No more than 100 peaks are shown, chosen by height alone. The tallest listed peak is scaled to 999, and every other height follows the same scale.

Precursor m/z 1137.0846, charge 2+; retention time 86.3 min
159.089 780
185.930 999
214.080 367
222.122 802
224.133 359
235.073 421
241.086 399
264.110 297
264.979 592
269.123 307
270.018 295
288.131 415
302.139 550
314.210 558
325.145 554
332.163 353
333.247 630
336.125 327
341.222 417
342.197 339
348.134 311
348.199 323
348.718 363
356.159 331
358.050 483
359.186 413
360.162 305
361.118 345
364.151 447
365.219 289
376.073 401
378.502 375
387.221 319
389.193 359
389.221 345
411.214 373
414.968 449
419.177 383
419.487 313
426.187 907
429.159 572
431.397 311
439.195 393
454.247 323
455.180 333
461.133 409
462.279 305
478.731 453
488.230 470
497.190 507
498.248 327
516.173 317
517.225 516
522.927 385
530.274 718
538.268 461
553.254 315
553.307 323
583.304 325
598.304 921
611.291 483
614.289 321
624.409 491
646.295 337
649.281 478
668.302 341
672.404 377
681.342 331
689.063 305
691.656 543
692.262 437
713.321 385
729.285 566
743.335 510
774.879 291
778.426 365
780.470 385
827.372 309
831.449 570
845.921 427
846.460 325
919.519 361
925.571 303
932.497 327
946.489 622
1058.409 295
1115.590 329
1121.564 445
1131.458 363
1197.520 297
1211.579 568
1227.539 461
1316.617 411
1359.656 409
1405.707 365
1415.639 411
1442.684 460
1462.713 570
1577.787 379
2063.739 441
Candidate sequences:
1. ESSLILAVTPANMDLANSDALK: 60%
2. anything else: 40%
Precursor neutral mass: 2272.155 Da
What each peak is:
- 831.449: y8
- 946.489: y9
- 1359.656: y13
- 530.274: b5
- 314.210: y3-NH3
- 1442.684: y14-H2O

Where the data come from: The specimen is from Rattus norvegicus. Conditions of this sample: strain: Sprague-Dawley; material: liver tissue. Protease used: trypsin. Instrument of acquisition: impact II.